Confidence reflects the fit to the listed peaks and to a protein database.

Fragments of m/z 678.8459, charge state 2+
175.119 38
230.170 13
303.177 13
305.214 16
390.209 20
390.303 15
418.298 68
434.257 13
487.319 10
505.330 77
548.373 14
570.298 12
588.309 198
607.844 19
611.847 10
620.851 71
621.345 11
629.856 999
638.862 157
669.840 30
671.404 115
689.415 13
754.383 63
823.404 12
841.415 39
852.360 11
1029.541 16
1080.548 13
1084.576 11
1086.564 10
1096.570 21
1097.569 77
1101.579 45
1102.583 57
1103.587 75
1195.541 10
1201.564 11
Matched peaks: 175.12: y1; 303.18: y2; 305.21: whole tag; 390.21: y3; 390.30: a1; 418.30: b1; 487.32: b2-H2O; 505.33: b2; 570.30: y5-H2O; 588.31: y5; 629.86: p-H3PO4^2; 669.84: p-H2O^2; 671.40: b4-H3PO4; 754.38: y7-H3PO4; 841.42: y8-H3PO4; 852.36: y7
Peptide matches: {"(+304.21)-LSPS(+79.97)PTSQR": "fairly confident"}
Modified residues: a TMTpro tag on the N-terminus and phosphorylation on S4
Monoisotopic mass: 1355.6771 Da
Explained intensity: 72%
Backbone bonds with an ion: 6 of 8
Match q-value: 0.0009
From protein: Prelamin-A/C (LMNA, P02545)
Position in protein: 389-397
Protein's organism: Homo sapiens
Order not shown by the fragments: P3-S4, P5-T6

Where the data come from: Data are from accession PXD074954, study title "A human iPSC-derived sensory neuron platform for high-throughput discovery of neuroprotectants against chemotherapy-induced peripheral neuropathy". Derived from Homo sapiens. Recorded for this sample: run type: fraction series; extract: Fe-NTA phosphopeptide enrichment; fraction: 16. Enzyme: trypsin. Acquired on Orbitrap Ascend with HCD.